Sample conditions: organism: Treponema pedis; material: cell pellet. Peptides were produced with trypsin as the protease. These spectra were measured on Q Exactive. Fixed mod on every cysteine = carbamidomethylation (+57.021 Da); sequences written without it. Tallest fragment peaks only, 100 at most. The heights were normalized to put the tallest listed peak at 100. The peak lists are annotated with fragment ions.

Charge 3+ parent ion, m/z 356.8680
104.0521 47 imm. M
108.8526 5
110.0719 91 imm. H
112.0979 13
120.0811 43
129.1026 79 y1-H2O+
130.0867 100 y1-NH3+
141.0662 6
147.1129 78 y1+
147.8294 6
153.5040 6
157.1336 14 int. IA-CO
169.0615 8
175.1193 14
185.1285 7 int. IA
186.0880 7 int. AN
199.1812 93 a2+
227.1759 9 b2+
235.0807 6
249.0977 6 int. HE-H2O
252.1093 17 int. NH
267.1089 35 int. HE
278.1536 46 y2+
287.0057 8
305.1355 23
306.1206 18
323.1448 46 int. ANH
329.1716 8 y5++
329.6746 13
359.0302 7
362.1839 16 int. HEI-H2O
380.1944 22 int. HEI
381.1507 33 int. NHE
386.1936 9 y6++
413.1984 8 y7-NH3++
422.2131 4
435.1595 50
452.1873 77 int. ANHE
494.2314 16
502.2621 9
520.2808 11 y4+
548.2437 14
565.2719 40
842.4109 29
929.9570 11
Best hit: LIANHEIMK
ID confidence: firm, 99%
PTMs: none | Calculated monoisotopic mass: 1067.5798 Da | Precursor mass error: +2.3 ppm | Share of listed intensity explained: 71% | Cleavages seen: 6 of 8 | Source protein: Glycine reductase complex protein GrdC (grdC, S6A7X5) | Precursor neutral mass: 1067.582 Da | Order not fixed by the main ion series: E6-I7